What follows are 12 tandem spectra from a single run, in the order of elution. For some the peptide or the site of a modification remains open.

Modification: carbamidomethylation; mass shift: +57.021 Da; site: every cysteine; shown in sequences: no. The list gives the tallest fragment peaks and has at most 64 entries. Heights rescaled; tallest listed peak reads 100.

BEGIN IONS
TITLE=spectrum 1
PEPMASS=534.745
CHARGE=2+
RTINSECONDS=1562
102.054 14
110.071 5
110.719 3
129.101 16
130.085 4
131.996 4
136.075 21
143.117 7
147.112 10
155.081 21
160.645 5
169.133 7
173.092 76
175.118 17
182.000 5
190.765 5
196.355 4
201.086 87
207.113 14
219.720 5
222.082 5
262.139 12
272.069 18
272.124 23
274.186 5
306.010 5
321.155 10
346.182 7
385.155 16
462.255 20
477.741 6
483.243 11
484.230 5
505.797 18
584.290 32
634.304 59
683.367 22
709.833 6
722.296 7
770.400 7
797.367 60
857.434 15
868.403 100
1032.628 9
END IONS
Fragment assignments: 147.112: y1 +K; 262.139: y2 +D; 462.255: y4 +SL; 634.304: y6 +GD; 797.367: y7 +Y; 868.403: y8 +A; 201.086: b2 +AE; 272.124: b3 +A; 129.101: y1-18; 130.085: y1-17; 173.092: a2; 102.054: immonium E; 136.075: immonium Y
Ranked matches:
- AEAYGDSLDK, near certain

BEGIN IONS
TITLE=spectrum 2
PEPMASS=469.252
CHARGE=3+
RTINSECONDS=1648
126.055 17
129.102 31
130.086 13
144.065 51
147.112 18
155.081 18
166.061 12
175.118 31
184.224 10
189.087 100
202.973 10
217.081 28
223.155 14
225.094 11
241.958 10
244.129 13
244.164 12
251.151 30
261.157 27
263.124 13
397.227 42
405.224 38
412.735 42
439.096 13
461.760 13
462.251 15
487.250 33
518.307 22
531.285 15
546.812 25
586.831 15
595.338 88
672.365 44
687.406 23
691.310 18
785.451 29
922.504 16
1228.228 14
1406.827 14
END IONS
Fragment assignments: 147.112: y1 +K; 261.157: y2 +N; 487.250: y4 +PE; 244.129: y4^2; 672.365: y6 +GK; 785.451: y7 +I; 922.504: y8 +H; 461.760: y8^2; 518.307: y9^2 +L; 546.812: y10^2 +G; 595.338: y11^2 +P; 397.227: y11^3; 217.081: b2 +DT; 129.102: y1-18; 130.086: y1-17; 586.831: y11-17^2; 189.087: a2; 155.081: PG internal; 223.155: LH-28 internal; 251.151: LH internal; 405.224: PGLH internal
Ranked matches:
- DTPGLHIGKPENK, near certain

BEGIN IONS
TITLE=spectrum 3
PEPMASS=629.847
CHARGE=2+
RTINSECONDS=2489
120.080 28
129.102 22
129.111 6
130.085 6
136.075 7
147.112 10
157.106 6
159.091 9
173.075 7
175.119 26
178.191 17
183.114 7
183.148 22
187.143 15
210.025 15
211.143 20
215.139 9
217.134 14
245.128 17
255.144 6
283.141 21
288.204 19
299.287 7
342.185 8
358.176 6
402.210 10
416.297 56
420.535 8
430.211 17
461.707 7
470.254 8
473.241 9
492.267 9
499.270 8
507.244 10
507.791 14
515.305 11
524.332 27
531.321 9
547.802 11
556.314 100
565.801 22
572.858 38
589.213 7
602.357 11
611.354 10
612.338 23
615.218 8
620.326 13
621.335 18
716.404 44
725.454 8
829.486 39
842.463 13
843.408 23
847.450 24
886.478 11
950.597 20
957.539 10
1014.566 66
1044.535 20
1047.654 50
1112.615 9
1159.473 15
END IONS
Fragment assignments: 147.112: y1 +K; 416.297: y3 +LR; 531.321: y4 +D; 602.357: y5 +A; 716.404: y6 +N; 829.486: y7 +L; 957.539: y8 +Q; 1014.566: y9 +G; 507.791: y9^2; 556.314: y10^2 +P; 245.128: b2 +FP; 430.211: b4 +GQ; 129.102: y1-18; 130.085: y1-17; 499.270: y9-17^2; 547.802: y10-17^2; 217.134: a2; 402.210: a4; 621.335: precursor-17^2; 283.141: PGQ internal; 120.080: immonium F
Ranked matches:
- FPGQLNADLRK, near certain

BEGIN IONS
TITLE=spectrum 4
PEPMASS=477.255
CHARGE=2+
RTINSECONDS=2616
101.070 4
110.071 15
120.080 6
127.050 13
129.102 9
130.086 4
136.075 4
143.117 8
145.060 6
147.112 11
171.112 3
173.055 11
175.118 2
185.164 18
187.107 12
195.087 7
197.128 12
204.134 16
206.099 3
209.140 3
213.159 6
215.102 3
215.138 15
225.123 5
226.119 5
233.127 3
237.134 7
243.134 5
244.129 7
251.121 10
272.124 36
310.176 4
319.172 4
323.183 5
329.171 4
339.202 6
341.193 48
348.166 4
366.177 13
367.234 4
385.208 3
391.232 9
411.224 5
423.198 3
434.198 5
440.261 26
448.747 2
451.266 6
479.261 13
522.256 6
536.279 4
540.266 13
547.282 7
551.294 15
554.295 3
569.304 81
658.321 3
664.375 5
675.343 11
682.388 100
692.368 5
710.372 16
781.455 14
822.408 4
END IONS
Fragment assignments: -
Ranked matches: none found

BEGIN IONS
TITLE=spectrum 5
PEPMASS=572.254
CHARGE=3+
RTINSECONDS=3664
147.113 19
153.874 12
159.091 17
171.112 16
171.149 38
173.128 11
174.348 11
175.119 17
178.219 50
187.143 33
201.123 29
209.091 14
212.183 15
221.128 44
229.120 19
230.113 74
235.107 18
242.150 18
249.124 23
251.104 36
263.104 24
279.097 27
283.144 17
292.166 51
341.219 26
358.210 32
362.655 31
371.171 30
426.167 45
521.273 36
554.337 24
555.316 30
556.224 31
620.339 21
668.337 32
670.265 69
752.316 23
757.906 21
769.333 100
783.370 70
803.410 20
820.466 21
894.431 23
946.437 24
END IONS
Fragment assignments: -
Ranked matches: not identified

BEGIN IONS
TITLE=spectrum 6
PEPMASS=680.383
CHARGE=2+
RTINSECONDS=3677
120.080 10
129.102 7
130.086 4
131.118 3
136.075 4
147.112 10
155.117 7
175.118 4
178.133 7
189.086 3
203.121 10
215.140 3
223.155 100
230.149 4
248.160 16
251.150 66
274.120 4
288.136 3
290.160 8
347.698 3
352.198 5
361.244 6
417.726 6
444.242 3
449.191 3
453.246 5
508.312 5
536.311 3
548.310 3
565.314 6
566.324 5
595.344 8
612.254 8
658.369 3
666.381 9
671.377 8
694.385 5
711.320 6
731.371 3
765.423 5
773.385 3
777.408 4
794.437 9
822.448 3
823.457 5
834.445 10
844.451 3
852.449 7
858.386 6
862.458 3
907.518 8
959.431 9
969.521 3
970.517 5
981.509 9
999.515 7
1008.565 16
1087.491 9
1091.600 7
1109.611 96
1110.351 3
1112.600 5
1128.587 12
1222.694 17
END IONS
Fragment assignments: 147.112: y1 +K; 248.160: y2 +T; 361.244: y3 +L; 508.312: y4 +F; 595.344: y5 +S; 666.381: y6 +A; 794.437: y7 +Q; 907.518: y8 +L; 1008.565: y9 +T; 1109.611: y10 +T; 1222.694: y11 +I; 251.150: b2 +HI; 352.198: b3 +T; 453.246: b4 +T; 566.324: b5 +L; 694.385: b6 +Q; 347.698: b6^2; 765.423: b7 +A; 852.449: b8 +S; 999.515: b9 +F; 1112.600: b10 +L; 129.102: y1-18; 130.086: y1-17; 230.149: y2-18; 777.408: y7-17; 1091.600: y10-18; 548.310: b5-18; 834.445: b8-18; 417.726: b8-18^2; 981.509: b9-18; 223.155: a2; 671.377: precursor-18^2; 215.140: IT internal; 444.242: TTLQ internal; 120.080: immonium F
Ranked matches:
- HITTLQASFLTK, near certain

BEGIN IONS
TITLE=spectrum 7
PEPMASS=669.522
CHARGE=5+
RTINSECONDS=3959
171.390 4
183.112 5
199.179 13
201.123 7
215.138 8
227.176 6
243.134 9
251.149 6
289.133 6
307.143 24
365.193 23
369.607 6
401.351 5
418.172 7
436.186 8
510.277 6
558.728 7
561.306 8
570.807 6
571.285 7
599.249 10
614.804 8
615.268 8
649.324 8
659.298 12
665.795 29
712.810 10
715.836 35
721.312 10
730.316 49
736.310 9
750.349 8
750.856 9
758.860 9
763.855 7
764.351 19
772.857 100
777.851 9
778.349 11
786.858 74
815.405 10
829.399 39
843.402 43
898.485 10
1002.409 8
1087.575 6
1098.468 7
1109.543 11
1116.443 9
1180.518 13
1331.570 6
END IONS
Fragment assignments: -
Ranked matches: no confident match
Seems to contain ions of: LNHPVTHVDQSSDNIIIETLNHEHYECK/5 at m/z 669.32, with 307.143: y2; 365.193: b3; 436.186: y3; 599.249: y4; 736.310: y5; 898.485: b8; 1002.409: y7

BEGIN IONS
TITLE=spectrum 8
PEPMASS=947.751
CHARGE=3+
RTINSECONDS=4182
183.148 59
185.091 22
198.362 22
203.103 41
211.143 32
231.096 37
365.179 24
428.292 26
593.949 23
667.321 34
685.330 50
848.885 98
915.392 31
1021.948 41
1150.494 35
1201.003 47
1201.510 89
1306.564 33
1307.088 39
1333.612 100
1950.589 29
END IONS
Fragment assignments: 685.330: y5; 1333.612: y11; 667.321: y11^2; 848.885: y14^2 +PEH; 1150.494: y19^2; 1201.003: y20^2 +T; 231.096: b2 +TE; 203.103: a2; 183.148: PL-28 internal; 211.143: PL internal; 1201.510: y20^2 M+1
Ranked matches:
- TEPLTEETEDPEHPEGIHDSFFER, very likely

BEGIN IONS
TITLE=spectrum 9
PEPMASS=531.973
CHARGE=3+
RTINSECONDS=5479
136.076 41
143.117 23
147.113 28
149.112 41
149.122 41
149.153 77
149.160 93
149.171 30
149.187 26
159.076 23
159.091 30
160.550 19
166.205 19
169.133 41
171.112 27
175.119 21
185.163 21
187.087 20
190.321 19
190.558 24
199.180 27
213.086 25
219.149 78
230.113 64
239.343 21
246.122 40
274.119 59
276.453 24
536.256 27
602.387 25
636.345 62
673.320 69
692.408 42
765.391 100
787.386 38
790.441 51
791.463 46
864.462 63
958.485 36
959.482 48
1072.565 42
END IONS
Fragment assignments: -
Ranked matches: no peptide assigned

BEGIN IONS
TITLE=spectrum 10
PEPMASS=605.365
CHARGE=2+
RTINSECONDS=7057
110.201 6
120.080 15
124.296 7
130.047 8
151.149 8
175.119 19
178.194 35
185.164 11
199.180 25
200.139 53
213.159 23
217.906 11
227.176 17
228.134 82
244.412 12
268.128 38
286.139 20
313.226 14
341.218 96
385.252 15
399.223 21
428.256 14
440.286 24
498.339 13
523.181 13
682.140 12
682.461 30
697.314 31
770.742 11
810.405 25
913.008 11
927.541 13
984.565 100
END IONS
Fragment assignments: -
Ranked matches: no reliable match

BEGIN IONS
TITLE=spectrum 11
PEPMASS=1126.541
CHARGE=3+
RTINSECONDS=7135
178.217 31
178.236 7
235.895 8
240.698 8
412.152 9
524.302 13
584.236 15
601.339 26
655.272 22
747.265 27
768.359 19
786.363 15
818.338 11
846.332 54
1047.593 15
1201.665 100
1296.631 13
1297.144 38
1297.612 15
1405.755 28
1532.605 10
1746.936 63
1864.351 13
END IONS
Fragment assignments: -
Ranked matches: no reliable match

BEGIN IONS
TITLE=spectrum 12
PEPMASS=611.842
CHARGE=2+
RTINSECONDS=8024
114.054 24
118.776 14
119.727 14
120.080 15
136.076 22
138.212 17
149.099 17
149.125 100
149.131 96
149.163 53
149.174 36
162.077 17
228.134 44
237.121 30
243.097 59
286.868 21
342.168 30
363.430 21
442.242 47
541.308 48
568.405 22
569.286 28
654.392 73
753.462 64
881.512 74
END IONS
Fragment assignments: 541.308: y4; 654.392: y5 +L; 569.286: b5
Ranked matches:
- TPEQLLEHKK, long shot

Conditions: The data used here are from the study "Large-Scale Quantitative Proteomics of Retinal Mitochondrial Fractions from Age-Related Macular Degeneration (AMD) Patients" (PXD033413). Source species: Homo sapiens. Conditions of this sample: material: retinal pigment epithelium, organelle-enriched fraction; clinical group: early AMD (Minnesota Grading System stage 2). The digest was prepared with trypsin. The spectra were recorded on Orbitrap Fusion Lumos.